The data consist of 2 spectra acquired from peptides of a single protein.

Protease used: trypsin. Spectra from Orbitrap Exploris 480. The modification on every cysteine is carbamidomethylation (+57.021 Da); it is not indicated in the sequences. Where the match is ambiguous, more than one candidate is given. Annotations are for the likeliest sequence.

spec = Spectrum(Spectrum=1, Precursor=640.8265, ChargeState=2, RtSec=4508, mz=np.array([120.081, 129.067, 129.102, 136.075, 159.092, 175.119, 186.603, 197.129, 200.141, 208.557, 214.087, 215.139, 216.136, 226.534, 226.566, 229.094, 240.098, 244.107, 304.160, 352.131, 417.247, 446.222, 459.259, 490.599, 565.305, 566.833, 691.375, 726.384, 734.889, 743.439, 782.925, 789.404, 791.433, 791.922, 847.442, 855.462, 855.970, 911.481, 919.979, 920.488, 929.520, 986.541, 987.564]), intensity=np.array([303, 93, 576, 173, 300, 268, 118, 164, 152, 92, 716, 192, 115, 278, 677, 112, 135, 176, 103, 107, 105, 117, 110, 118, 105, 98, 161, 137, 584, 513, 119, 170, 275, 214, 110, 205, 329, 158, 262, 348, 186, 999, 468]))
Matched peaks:
y1 +R: 175.119
y2 +E: 304.160
y3 +I: 417.247
y7: 743.439
y8 +W: 929.520
y9 +G: 986.541
b3 +FM[Oxidation]G: 352.131
imm F: 120.081
imm W: 159.092
First choice: FM[Oxidation]GWGGVLIER (firm)

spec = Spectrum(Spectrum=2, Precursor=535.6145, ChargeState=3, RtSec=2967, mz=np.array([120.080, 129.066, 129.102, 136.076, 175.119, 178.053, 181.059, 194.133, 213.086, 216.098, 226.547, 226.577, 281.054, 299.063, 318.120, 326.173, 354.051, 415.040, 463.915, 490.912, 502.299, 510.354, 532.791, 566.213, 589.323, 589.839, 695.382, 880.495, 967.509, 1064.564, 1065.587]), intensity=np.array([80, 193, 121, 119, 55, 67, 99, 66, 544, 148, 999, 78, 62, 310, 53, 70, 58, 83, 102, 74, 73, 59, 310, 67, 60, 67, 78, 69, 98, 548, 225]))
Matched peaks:
y1 +R: 175.119
y4 +DVI: 502.299
y7 +SYK: 880.495
y8 +S: 967.509
y9 +P: 1064.564
y9++: 532.791
y10++ +I: 589.323
y12++ +PD: 695.382
y12+++: 463.915
b2 +TN: 216.098
internal PDI: 326.173
imm Y: 136.076
First choice: TNPDIPSSYKDVIR (firm)

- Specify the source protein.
  ABC transporter substrate-binding protein (ENL60_01750, A0A7V4KD55, Fervidobacterium pennivorans).

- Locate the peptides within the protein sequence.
  FMGWGGVLIER (62-72), TNPDIPSSYKDVIR (130-143).

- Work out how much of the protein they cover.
  4% of the protein: 25 of 577 residues.